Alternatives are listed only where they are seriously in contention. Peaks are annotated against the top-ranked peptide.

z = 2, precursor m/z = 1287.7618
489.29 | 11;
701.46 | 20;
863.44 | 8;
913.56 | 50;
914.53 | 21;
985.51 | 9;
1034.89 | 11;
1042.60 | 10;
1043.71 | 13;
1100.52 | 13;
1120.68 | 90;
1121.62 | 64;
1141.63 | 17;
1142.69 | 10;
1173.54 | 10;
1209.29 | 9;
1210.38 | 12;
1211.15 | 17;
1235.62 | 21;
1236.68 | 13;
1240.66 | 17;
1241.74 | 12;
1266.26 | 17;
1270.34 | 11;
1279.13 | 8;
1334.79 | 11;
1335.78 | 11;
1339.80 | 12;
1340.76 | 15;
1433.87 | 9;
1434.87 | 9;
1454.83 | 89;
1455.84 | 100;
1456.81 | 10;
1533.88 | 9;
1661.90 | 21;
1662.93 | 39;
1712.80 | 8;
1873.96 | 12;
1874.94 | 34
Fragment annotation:
ion	m/z
y2 +LK(+229.16)	489.29
y6	863.44
y9 +GTV	1120.68
y10 +D	1235.62
y11 +V	1334.79
y12 +V	1433.87
y14 +EV	1661.90
y16 +PD	1873.96
b3 +(+229.16)-GGK(+229.16)	701.46
b5 +PD	913.56
b6 +E	1042.60
b7 +V	1141.63
b8 +V	1240.66
b9 +V	1339.80
b10 +D	1454.83
b17^2+	1043.71
b5 isotope	914.53
y9 isotope	1121.62
b7 isotope	1142.69
y10 isotope	1236.68
b8 isotope	1241.74
y11 isotope	1335.78
y12 isotope	1434.87
b10 isotope	1455.84
Proposed peptides:
1. (+229.16)-GGK(+229.16)PDEVVVDGTVSSTVLK(+229.16), confident, 99%
Intensity explained: 74% | Bonds covered: 9 of 18 | Protein: Collagen alpha-1(XIV) chain (COL14A1, Q05707) | Location: 392-410 | Stretches of unproven order: G1-K3, P4-D5, G11-V13, S14-V17, L18-K19

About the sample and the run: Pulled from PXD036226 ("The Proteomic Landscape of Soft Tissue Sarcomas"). This one is from Homo sapiens. The sample: material: formalin-fixed paraffin-embedded tumour tissue; clinical group: soft tissue sarcoma; mixed: 10 sarcoma patient samples plus pooled reference; fraction: high-pH fraction 04. The peptides result from digestion with trypsin. The instrument was Orbitrap Fusion Lumos, and the fragmentation method was CID. Fragment m/z values are accurate only to about 0.5.